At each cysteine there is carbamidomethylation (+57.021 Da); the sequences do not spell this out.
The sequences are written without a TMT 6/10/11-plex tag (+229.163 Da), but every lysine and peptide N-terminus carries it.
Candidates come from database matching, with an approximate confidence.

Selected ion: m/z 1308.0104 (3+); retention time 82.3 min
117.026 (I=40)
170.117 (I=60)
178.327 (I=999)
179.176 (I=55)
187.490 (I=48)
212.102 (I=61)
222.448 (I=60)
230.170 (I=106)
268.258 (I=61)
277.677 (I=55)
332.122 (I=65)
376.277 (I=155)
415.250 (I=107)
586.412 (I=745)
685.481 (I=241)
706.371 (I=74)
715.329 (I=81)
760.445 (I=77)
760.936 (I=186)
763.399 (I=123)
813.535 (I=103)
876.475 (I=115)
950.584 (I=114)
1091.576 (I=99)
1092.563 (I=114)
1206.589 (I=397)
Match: GQYQGLSQDPNSLSNLDQDLPNNMIHQVPIK
P(correct): 0.90
Modifications: only the fixed ones
Chemical formula: C164[13C]8H275N45[15N]2O55S
Calculated mass: 3921.0096 Da
Precursor mass error: -0.1 ppm
Intensity explained: 58%
Backbone bonds with an ion: 12 of 30
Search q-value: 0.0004
Source protein: UDP-glucose:glycoprotein glucosyltransferase 1 (UGGT1, Q9NYU2)
Precursor neutral mass: 3921.009 Da
Order not fixed by the main ion series: G1-Q2, Y3-Q4, S7-Q8, P10-L20, P21-I25, P29-I30
Fragment annotation:
117.026 (I=40) "unassigned"
170.117 (I=60) "unassigned"
178.327 (I=999) "unassigned"
179.176 (I=55) "unassigned"
187.490 (I=48) "unassigned"
212.102 (I=61) "int. PN"
222.448 (I=60) "unassigned"
230.170 (I=106) "intact tag"
268.258 (I=61) "unassigned"
277.677 (I=55) "unassigned"
332.122 (I=65) "unassigned"
376.277 (I=155) "y1"
415.250 (I=107) "b2"
586.412 (I=745) "y3"
685.481 (I=241) "y4"
706.371 (I=74) "b4"
715.329 (I=81) "unassigned"
760.445 (I=77) "y11^2"
760.936 (I=186) "unassigned"
763.399 (I=123) "b5"
813.535 (I=103) "y5"
876.475 (I=115) "b6"
950.584 (I=114) "y6"
1091.576 (I=99) "b8"
1092.563 (I=114) "unassigned"
1206.589 (I=397) "b9"

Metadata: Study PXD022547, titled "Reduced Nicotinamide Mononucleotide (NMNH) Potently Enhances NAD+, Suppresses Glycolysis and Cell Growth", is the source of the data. Species of origin: Homo sapiens. Sample conditions: material: cultured cells. Enzymatic digestion was performed using trypsin. Data were collected with HCD fragmentation on Orbitrap Fusion Lumos.